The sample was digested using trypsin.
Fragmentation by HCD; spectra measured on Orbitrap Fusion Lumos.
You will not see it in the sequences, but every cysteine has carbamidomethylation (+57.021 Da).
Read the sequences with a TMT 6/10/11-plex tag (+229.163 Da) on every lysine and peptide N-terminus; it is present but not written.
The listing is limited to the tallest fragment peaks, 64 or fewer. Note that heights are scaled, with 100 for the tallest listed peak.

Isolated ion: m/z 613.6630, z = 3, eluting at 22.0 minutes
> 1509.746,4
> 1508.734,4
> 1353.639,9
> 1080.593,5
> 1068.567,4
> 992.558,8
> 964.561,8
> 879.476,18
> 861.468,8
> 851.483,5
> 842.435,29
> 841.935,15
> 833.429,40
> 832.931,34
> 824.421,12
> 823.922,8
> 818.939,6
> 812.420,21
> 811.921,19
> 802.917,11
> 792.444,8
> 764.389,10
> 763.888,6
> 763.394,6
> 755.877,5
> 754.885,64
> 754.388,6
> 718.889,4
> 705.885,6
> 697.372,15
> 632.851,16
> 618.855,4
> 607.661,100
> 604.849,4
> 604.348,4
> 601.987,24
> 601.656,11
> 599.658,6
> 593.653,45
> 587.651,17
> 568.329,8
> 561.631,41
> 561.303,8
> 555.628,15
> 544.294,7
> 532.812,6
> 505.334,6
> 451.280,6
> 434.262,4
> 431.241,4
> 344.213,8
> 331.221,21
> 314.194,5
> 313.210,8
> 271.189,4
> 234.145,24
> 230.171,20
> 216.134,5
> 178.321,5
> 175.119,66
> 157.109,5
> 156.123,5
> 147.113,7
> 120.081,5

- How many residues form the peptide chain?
  Residues: 11.

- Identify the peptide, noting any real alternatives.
  NAEKYAEEDRR
Certainty: 99%
Not ruled out: none

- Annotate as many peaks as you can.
  607.661,parent-H2O+++
175.119,y1
754.885,b9++
833.429,b10++ iso1
832.931,b10++
331.221,y2
230.171,cleaved tag
632.851,b7++
697.372,b8++
824.421,b10-NH3++
568.329,b6++
344.213,b1
313.210,y2-H2O
544.294,b3
532.812,b5++
451.280,b4++
314.194,y2-NH3
157.109,y1-H2O

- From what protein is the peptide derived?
  Stress-70 protein, mitochondrial (HSPA9, P38646), residues 564 to 574.

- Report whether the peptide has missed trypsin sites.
  Total missed: 2 (after K4 and R10).